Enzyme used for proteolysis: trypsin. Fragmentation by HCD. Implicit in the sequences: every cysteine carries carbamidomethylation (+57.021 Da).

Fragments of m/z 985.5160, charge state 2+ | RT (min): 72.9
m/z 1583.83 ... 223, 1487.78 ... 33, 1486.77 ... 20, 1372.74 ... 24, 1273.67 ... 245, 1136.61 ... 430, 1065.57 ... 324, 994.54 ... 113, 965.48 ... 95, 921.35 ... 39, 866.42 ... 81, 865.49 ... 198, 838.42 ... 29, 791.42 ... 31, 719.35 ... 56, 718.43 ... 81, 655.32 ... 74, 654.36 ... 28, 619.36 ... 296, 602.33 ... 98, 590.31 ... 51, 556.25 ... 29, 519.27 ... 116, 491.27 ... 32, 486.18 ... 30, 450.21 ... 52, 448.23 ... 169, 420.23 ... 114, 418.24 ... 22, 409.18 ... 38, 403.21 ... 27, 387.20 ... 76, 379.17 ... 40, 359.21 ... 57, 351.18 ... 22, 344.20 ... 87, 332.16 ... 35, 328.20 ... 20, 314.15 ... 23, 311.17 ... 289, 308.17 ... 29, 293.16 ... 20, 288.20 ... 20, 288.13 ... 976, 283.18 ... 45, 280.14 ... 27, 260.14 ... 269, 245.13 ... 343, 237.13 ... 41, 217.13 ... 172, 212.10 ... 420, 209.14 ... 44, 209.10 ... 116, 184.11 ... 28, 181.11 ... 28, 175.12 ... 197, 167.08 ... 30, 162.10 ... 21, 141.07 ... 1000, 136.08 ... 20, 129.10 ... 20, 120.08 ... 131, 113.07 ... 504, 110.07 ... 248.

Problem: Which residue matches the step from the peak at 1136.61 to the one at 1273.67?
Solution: A difference of 137.06 is observed; it matches histidine (H), residue mass 137.06.

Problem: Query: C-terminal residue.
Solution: R, arginine.

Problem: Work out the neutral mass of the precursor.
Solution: 1969.017 Da, calculated as (m/z − 1.00728) × 2.

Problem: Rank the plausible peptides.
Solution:
* [Carbamyl]-PFVPNVHAAEFVPSFLR: 0.99

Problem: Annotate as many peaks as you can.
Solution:
* 175.12 = y1 +R
* 288.20 = y2 +L
* 619.36 = y5 +PSF
* 718.43 = y6 +V
* 865.49 = y7 +F
* 994.54 = y8 +E
* 1065.57 = y9 +A
* 1136.61 = y10 +A
* 1273.67 = y11 +H
* 1372.74 = y12 +V
* 1486.77 = y13 +N
* 1583.83 = y14 +P
* 141.07 = b1 +[Carbamyl]-P
* 288.13 = b2 +F
* 387.20 = b3 +V
* 418.24 = y3-NH3
* 602.33 = y5-NH3
* 113.07 = a1
* 260.14 = a2
* 359.21 = a3
* 181.11 = HA-CO internal
* 184.11 = PN-CO internal
* 209.10 = HA internal
* 209.14 = VH-CO internal
* 212.10 = PN internal
* 237.13 = VH internal
* 280.14 = HAA internal
* 308.17 = VHA internal
* 311.17 = VPN internal
* 314.15 = PSF-H2O internal
* 332.16 = PSF internal
* 344.20 = FVP internal
* 351.18 = NVH internal
* 409.18 = HAAE internal
* 448.23 = PNVH internal
* 519.27 = PNVHA internal
* 590.31 = PNVHAA internal
* 110.07 = immonium H
* 120.08 = immonium F
* 1487.78 = y13 iso1

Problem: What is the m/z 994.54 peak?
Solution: m/z 994.54 corresponds to y8, i.e. the last 8 residues (EFVPSFLR), charge 1+.

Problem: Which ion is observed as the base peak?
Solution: The ion observed at m/z 141.07 is b1. It represents the first residue (P), charge 1+.